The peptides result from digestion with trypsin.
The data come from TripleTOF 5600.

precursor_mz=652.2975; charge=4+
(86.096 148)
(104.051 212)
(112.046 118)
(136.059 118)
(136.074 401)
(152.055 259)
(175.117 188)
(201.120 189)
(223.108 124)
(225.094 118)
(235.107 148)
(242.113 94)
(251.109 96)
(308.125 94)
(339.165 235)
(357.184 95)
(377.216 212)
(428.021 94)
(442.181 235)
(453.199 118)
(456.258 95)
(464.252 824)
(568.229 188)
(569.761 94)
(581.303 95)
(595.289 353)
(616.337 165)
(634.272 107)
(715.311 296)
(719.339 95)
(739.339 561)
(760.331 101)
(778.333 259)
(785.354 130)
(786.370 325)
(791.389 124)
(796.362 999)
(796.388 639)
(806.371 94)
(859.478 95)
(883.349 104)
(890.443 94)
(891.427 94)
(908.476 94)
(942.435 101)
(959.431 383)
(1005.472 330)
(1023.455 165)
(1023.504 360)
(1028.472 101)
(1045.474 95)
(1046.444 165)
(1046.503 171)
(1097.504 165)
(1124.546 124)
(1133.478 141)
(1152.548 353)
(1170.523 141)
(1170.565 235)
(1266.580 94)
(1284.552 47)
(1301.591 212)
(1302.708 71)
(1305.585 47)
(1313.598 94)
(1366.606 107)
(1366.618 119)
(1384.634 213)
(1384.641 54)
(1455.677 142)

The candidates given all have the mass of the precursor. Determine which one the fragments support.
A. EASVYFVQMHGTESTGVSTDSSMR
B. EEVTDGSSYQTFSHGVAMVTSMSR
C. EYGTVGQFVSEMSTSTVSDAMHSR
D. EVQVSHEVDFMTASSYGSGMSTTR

The answer is D. Matching the b and y ions to the spectrum gives 2 for A, 1 for B, 2 for C and 14 for D.

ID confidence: secure
Marked peaks:
- y8, 796.362
- y4, 464.252
- y7, 739.339
- Y immonium, 136.074
- y9, 959.431
- y5, 595.289
- b10-H2O, 1152.548
- b9-H2O, 1005.472
- b3-H2O, 339.165
- b12-H2O, 1384.634
- y3, 377.216
- M immonium, 104.051
- b11, 1301.591
- a2, 201.120
- y1, 175.117
- b9, 1023.455
- y10, 1046.444
- b13-H2O, 1455.677
- y11, 1133.478
- b10, 1170.523
- b3, 357.184
- internal-SYG, 308.125
- b8-H2O, 890.443
- b8-NH3, 891.427
- b11-NH3, 1284.552
- y13, 1305.585